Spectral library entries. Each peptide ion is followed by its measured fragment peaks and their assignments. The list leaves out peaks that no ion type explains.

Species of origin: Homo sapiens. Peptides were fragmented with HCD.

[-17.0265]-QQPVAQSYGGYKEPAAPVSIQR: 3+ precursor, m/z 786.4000
101.071 -> 13 <Q immonium>
102.056 -> 19 <E immonium>
136.076 -> 50 <Y immonium>
158.092 -> 8 <y1-NH3>
175.119 -> 25 <y1>
212.103 -> 11 <a2>
240.097 -> 11 <b2>
240.134 -> 20 <int. PAA>
268.165 -> 15 <int. PVA>
337.150 -> 20 <b3>
350.210 -> 10 <y6^2+>
396.225 -> 14 <int. QPVA>
408.224 -> 15 <a4>
436.219 -> 25 <b4>
503.298 -> 16 <y4>
507.257 -> 10 <b5>
699.414 -> 60 <y6>
770.449 -> 19 <y7>
841.482 -> 11 <y8>
938.543 -> 100 <y9>
961.482 -> 11 <y18^2+>
961.981 -> 17 <y18^2+ isotope>
1067.592 -> 18 <y10>
ID confidence: 0.99

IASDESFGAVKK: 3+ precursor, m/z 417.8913
120.081 -> 13 <F immonium>
129.103 -> 30 <y1-H2O>
130.086 -> 10 <y1-NH3>
147.113 -> 16 <y1>
157.134 -> 26 <a2>
159.077 -> 3 <int. AS>
185.129 -> 25 <b2>
203.067 -> 8 <int. SD>
251.672 -> 6 <y5^2+>
275.209 -> 22 <y2>
332.111 -> 6 <int. SDE>
411.888 -> 6 <p-H2O^3+>
424.238 -> 3 <y8-H2O^2+>
433.244 -> 3 <y8^2+>
490.755 -> 11 <y9^2+>
502.337 -> 23 <y5>
525.268 -> 9 <y10-H2O^2+>
534.273 -> 89 <y10^2+>
560.785 -> 13 <y11-H2O^2+>
569.792 -> 100 <y11^2+>
736.436 -> 15 <y7>
865.483 -> 7 <y8>
980.507 -> 3 <y9>
ID confidence: 0.99

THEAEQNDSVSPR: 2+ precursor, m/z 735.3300
110.072 -> 20 <H immonium>
175.119 -> 3 <y1>
211.119 -> 9 <a2>
221.104 -> 7 <b2-H2O>
239.114 -> 100 <b2>
240.097 -> 4 <int. EQ-H2O>
249.098 -> 3 <int. HE-H2O>
255.146 -> 6 <y2-NH3>
258.108 -> 2 <int. EQ>
267.109 -> 6 <int. HE>
272.172 -> 11 <y2>
350.149 -> 6 <b3-H2O>
359.204 -> 10 <y3>
368.156 -> 39 <b3>
439.194 -> 9 <b4>
545.304 -> 25 <y5>
568.240 -> 2 <b5>
774.376 -> 10 <y7>
885.407 -> 2 <y8-NH3>
902.432 -> 12 <y8>
1031.471 -> 10 <y9>
1102.509 -> 23 <y10>
1213.538 -> 7 <y11-H2O>
1214.524 -> 5 <y11-NH3>
1231.552 -> 25 <y11>
ID confidence: 0.99